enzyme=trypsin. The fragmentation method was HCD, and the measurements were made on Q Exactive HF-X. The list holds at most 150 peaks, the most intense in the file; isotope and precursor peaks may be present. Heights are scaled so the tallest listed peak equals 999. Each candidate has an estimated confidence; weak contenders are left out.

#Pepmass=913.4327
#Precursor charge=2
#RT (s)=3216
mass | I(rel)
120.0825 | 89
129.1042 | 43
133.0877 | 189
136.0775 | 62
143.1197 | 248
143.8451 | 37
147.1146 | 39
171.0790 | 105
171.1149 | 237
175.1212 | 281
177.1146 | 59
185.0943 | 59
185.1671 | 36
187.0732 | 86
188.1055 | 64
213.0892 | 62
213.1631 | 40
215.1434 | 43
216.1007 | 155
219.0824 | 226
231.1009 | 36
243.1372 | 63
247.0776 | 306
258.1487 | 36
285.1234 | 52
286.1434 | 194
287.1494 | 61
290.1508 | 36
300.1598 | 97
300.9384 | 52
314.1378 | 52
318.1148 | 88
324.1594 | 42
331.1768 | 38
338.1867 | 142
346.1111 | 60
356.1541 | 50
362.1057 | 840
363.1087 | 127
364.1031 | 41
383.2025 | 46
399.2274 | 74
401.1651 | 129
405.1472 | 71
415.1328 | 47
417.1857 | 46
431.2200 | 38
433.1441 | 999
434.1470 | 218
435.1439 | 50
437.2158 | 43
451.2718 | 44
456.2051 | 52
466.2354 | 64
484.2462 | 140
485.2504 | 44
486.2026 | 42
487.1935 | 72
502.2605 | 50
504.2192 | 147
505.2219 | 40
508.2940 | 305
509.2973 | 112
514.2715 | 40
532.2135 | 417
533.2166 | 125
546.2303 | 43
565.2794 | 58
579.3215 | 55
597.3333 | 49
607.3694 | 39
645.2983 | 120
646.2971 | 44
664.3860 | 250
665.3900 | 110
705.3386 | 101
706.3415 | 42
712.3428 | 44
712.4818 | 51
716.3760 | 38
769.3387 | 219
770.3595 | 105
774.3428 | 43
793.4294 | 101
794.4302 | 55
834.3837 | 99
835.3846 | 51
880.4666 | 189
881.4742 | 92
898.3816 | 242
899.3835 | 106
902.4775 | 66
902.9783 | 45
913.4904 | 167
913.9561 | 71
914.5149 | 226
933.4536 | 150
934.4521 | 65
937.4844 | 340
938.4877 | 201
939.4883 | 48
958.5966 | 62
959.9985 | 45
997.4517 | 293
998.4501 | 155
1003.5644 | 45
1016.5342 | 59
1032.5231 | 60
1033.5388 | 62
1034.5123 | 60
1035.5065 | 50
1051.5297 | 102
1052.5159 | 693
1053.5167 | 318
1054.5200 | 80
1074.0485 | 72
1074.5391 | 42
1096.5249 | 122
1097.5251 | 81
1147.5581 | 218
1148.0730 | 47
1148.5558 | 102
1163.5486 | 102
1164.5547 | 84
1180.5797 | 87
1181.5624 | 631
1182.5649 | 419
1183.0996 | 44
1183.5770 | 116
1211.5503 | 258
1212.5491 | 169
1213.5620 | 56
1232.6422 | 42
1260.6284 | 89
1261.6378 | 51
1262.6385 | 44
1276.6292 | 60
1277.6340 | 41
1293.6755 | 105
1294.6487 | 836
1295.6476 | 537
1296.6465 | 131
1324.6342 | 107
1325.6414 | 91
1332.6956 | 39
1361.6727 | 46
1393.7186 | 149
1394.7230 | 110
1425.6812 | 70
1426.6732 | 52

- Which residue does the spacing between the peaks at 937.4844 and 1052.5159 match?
  Taking the difference yields 115.0315, in agreement with asparagine (N) with deamidation, residue mass 115.0269.

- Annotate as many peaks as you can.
  175.1212 y1 +R, 338.1867 y2 +Y, 451.2718 y3 +L, 508.2940 y4 +G, 607.3694 y5 +V, 664.3860 y6 +G, 793.4294 y7 +E, 880.4666 y8 +S, 937.4844 y9 +G, 1052.5159 y10 +N(deam), 1181.5624 y11 +E, 1294.6487 y12 +L, 1393.7186 y13 +V, 247.0776 b2 +DM, 362.1057 b3 +D, 433.1441 b4 +A, 532.2135 b5 +V, 645.2983 b6 +L, 774.3428 b7 +E, 1034.5123 y10-H2O, 1163.5486 y11-H2O, 1276.6292 y12-H2O, 415.1328 b4-H2O, 219.0824 a2, 405.1472 a4, 504.2192 a5, 143.1197 int AV-CO, 171.1149 int AV, 185.1671 int VL-CO, 187.0732 int DA, 213.1631 int VL, 215.1434 int LE-CO, 243.1372 int LE, 286.1434 int DAV, 318.1148 int MDA, 399.2274 int DAVL, 417.1857 int MDAV, 136.0775 immonium Y, 287.1494 int DAV isotope, 363.1087 b3 isotope, 434.1470 b4 isotope, 505.2219 a5 isotope, 509.2973 y4 isotope, 533.2166 b5 isotope, 646.2971 b6 isotope, 665.3900 y6 isotope, 794.4302 y7 isotope, 881.4742 y8 isotope, 938.4877 y9 isotope, 939.4883 y9 2nd isotope, 1035.5065 y10-H2O isotope, 1053.5167 y10 isotope, 1054.5200 y10 2nd isotope, 1164.5547 y11-H2O isotope, 1182.5649 y11 isotope, 1183.5770 y11 2nd isotope, 1277.6340 y12-H2O isotope, 1295.6476 y12 isotope, 1296.6465 y12 2nd isotope, 1394.7230 y13 isotope

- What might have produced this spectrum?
  1. DMDAVLEN(deam)GSEGVGLYR [near certain]

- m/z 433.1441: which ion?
  You are looking at b4 at m/z 433.1441, which corresponds to the first 4 residues (DMDA), charge 1+.

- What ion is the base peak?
  The ion b4 gives the peak at m/z 433.1441; it corresponds to the first 4 residues (DMDA), charge 1+.